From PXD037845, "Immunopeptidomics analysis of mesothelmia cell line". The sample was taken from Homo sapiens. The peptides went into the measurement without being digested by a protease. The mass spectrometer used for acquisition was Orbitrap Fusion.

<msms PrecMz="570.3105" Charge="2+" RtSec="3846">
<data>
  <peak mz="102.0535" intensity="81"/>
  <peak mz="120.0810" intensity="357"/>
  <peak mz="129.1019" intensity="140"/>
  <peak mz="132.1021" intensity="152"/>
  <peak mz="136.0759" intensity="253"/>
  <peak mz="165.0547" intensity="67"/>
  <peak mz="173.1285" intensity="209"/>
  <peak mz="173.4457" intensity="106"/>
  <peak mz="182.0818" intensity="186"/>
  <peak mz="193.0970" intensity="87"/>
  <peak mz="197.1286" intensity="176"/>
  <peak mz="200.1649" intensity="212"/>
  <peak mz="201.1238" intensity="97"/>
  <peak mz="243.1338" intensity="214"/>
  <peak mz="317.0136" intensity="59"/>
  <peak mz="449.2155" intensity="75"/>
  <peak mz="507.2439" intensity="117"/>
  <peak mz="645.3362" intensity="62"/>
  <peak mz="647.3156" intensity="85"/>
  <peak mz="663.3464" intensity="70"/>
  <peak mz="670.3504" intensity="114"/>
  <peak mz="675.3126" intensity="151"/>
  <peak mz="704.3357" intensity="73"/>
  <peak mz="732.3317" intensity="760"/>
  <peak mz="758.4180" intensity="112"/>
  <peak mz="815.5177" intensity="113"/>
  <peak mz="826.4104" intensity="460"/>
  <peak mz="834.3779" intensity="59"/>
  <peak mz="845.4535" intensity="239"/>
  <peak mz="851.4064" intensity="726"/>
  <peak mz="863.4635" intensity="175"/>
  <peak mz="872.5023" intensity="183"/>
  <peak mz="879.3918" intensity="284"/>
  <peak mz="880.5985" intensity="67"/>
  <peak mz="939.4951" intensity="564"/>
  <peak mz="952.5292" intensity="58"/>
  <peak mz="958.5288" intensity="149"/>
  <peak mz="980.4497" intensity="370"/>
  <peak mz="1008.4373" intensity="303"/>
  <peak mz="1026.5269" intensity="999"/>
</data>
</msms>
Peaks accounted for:
mz,ion
182.08,y1 +Y
507.24,y4 +PID
663.35,y5 +R
826.41,y6 +Y
939.50,y7 +I
1026.53,y8 +S
201.12,b2 +IS
958.53,b8
645.34,y5-H2O
173.13,a2
136.08,immonium Y
Ranked matches: {"ISIYRPIDY": "98%"}
Calculated mass: 1138.6023 Da; Mass error: +3.7 ppm; Intensity explained: 36%; Bonds covered: 6 of 8; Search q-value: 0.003; Protein match: Exophilin-5 (EXPH5, Q8NEV8); Taxon: Homo sapiens; Measured neutral mass: 1138.606 Da